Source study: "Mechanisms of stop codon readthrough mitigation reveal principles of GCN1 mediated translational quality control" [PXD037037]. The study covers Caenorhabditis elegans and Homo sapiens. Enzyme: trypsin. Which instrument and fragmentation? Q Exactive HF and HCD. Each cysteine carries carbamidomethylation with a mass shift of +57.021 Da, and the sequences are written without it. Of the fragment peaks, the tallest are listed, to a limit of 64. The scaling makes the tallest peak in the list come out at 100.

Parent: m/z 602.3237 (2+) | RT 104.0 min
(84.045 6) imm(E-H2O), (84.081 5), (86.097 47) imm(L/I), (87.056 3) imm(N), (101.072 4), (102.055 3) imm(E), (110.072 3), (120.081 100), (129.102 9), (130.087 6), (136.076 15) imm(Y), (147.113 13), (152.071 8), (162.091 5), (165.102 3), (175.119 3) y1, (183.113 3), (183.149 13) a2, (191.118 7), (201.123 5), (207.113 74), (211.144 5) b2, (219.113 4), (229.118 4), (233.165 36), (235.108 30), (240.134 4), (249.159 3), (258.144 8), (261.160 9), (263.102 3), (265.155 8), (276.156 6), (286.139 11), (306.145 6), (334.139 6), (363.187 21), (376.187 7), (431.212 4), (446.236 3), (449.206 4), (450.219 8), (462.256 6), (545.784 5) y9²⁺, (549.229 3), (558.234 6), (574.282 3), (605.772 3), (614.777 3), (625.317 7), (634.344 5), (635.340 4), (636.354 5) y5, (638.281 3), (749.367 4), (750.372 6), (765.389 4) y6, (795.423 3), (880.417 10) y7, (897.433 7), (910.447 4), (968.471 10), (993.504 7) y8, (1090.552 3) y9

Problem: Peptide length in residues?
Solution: It has 10 residues.

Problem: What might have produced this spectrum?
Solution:
* IPLDEYLANR (99%)

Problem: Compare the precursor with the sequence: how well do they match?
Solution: The m/z calculates to 602.3220, so the error is +2.7 ppm.

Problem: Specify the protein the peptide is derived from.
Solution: CCR4-NOT transcription complex subunit let-711 (let-711, Q20937, Caenorhabditis elegans), residues 2424 to 2433.